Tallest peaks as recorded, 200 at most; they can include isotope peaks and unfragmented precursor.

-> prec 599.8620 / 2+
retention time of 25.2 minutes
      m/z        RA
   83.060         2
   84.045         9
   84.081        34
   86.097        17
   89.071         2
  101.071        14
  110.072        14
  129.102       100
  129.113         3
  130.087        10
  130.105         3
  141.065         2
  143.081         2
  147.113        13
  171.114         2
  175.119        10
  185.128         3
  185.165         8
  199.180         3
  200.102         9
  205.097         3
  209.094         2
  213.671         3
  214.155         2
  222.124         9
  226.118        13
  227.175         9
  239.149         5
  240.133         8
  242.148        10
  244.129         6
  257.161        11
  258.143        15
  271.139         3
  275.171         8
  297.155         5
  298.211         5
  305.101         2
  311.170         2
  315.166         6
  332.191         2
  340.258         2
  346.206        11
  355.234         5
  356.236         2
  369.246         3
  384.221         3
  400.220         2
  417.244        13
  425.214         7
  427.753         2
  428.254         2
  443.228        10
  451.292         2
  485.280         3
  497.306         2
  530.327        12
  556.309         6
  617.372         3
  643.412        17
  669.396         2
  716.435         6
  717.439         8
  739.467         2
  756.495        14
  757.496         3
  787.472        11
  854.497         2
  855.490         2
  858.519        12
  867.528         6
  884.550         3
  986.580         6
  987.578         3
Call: ADKQILLAAQK
Confidence in the match: 0.99
Modified residues: none | Theoretical neutral mass: 1197.7081 Da | Error: +1.1 ppm | Backbone bonds with an ion: 8 of 10 | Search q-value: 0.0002 | Order not fixed by the main ion series: A1-K3
Ion assignments: 129.102: y1-H2O | 84.081: immonium K-NH3 | 86.097: immonium L/I | 643.412: y6 | 258.143: y2-NH3 | 101.071: immonium Q | 756.495: y7 | 417.244: y4 | 147.113: y1 | 530.327: y5 | 346.206: y3 | 257.161: y2-H2O | 443.228: b4 | 130.087: y1-NH3 | 84.045: immonium Q-NH3 | 275.171: y2 | 425.214: b4-H2O | 315.166: b3 | 867.528: y8-NH3 | 556.309: b5 | 297.155: b3-H2O | 355.234: int(QIL) | 298.211: int(LLA) | 271.139: int(AAQ) | 384.221: int(LAAQ) | 757.496: y7 isotope | 884.550: y8 | 130.105: y1-H2O isotope | 369.246: int(LLAA) | 340.258: int(ILL) | 669.396: b6 | 739.467: y7-NH3 | 356.236: int(QIL) isotope | 400.220: y4-NH3

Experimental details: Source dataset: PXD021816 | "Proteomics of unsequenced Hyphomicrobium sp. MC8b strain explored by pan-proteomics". Species: Hyphomicrobium sp. MC8b. Differential label-free shotgun proteomics of the unsequenced dichloromethane-degrading bacterium Hyphomicrobium sp. MC8b grown with dichloromethane or methanol as sole carbon source (five biological replicates each in the study), searched against a pan-proteome database of 13 Hyphomicrobium genomes. The aim was to identify proteins needed for dichloromethane degradation, notably the DcmA dehalogenase. The sample: strain: MC8b; material: cells; medium: mineral minimal medium; time: exponential phase; genome: PRJEB40967. The protein sample was treated with trypsin for digestion. Acquisition instrument: Q Exactive HF.